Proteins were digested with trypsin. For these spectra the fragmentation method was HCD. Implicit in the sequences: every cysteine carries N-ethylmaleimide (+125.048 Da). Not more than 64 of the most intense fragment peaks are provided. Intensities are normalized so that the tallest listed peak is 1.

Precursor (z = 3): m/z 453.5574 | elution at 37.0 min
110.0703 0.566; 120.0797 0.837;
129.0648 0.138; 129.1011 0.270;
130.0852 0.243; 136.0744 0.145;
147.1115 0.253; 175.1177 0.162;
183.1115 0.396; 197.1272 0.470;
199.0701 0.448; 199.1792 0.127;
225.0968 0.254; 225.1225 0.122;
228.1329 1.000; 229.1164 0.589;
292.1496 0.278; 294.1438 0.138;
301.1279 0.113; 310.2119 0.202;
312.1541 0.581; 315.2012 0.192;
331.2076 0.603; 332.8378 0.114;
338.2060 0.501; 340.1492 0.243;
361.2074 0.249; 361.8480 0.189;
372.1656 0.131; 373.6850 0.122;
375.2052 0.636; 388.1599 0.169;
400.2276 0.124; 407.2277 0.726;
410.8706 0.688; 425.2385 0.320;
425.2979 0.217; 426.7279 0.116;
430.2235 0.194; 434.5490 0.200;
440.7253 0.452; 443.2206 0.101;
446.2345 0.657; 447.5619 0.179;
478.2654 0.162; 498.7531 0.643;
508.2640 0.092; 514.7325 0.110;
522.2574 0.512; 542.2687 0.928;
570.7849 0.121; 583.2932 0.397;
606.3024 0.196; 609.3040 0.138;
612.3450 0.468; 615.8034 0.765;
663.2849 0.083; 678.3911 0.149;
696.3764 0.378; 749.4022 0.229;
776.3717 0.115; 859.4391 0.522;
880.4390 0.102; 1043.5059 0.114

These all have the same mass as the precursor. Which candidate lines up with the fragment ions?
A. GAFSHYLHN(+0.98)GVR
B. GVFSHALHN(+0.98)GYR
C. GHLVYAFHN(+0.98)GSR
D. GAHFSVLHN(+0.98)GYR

A. How many b and y ions does each candidate match? 15 for A, 1 for B, 1 for C and 5 for D.

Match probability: 99%
Matched peaks:
  175.12 y1+
  331.21 y3+
  446.23 y4+
  583.29 y5+
  292.15 y5++
  696.38 y6+
  859.44 y7+
  430.22 y7++
  498.75 y8++
  542.27 y9++
  361.85 y9+++
  615.80 y10++
  410.87 y10+++
  434.55 y11+++
  129.06 b2+
  663.28 b6+
  776.37 b7+
  514.73 b9++
  372.17 int FSH
  388.16 int SHY
  110.07 imm. H
  120.08 imm. F
  136.07 imm. Y